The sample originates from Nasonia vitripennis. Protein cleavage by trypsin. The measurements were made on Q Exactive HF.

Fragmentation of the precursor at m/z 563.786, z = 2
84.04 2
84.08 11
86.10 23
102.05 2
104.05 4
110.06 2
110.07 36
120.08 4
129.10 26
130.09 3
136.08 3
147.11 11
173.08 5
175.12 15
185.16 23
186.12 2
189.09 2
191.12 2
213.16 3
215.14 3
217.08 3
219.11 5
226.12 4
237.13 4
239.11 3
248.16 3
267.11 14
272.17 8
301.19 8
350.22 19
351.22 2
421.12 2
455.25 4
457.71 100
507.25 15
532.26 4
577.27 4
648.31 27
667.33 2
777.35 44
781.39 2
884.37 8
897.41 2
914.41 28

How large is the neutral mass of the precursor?
1125.557 Da, i.e. (m/z − 1.00728) × 2.

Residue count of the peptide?
Number of residues: 9.

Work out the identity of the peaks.
| m/z | ion |
|---|---|
| 84.04 | Imm-E-H2O |
| 86.10 | Imm-L/I |
| 102.05 | Imm-E |
| 110.07 | Imm-H |
| 175.12 | y1 |
| 185.16 | a2 |
| 213.16 | b2 |
| 237.13 | internal-VH |
| 239.11 | internal-HE-CO |
| 267.11 | internal-HE |
| 350.22 | b3 |
| 457.71 | y7^2 |
| 507.25 | y8^2 |
| 577.27 | y4 |
| 648.31 | y5 |
| 777.35 | y6 |
| 914.41 | y7 |

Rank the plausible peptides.
IVHEAC[Carbamidomethyl]IER (confidence 0.99)

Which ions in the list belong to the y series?
y1, y4, y5, y6, y7 and y8.

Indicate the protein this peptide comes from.
Methionine aminopeptidase (100122741, A0A7M7LRJ1), residues 158 to 166.

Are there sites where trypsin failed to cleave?
Missed sites: 0.